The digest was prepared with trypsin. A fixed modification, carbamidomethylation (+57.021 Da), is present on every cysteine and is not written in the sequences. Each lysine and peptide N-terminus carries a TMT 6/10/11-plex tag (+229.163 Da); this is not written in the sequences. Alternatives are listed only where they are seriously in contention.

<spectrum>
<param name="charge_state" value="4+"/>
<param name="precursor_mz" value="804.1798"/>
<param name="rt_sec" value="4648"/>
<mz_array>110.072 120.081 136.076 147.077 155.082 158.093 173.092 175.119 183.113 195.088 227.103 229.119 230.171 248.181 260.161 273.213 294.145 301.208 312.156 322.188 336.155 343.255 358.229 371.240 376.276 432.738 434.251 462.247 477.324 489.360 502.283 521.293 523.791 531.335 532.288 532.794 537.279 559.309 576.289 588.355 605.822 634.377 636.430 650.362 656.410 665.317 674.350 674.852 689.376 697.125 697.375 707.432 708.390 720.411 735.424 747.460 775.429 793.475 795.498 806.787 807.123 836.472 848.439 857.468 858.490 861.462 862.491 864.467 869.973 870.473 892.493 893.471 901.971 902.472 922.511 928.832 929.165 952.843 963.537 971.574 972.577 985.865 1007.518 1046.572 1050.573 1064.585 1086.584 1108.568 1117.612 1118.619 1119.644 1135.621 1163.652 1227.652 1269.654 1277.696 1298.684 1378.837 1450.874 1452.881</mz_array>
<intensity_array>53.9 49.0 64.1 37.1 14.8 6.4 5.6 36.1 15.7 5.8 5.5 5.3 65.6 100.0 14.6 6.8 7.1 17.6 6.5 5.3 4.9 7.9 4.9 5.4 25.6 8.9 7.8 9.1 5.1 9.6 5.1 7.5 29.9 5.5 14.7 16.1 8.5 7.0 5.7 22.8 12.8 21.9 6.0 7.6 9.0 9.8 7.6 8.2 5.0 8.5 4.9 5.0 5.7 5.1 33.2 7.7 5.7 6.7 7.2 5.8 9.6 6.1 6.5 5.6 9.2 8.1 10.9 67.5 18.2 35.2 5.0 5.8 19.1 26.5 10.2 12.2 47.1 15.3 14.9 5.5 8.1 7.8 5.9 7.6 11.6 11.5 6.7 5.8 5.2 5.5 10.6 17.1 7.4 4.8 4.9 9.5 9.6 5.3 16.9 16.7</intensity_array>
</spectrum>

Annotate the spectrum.
110.072	imm(H)
120.081	imm(F)
136.076	imm(Y)
158.093	y1-NH3
175.119	y1
230.171	tag ion
336.155	internal TAY
343.255	b1
371.240	y3-CH4SO
462.247	internal PGIGH
531.335	b3
576.289	internal PGIGHN
588.355	b4
605.822	y10-NH3++
656.410	y6-CH4SO
707.432	a5
720.411	y6
735.424	b5
836.472	a6
857.468	y7
864.467	b6
869.973	y16-CH4SO++
870.473	y16-CH4SO++ iso1
901.971	y16++
902.472	y16++ iso1
922.511	y8-CH4SO
963.537	b7
1046.572	b8-H2O
1050.573	b18++
1064.585	b8
1117.612	b9-H2O
1118.619	b9-H2O iso1
1135.621	b9
1163.652	y10-CH4SO
1227.652	y10
1277.696	y11-CH4SO
1298.684	b10

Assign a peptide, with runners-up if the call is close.
1) LTSGFEVTAYIPGIGHNLQEHSVVM[Oxidation]IR: 99%
Another precursor seems to contribute: AGGSITAALFLK (2+, m/z 804.00): b2 358.229, y1 376.276, y2 489.360, b4 502.283, y3 636.430, b8 858.490, b9 971.574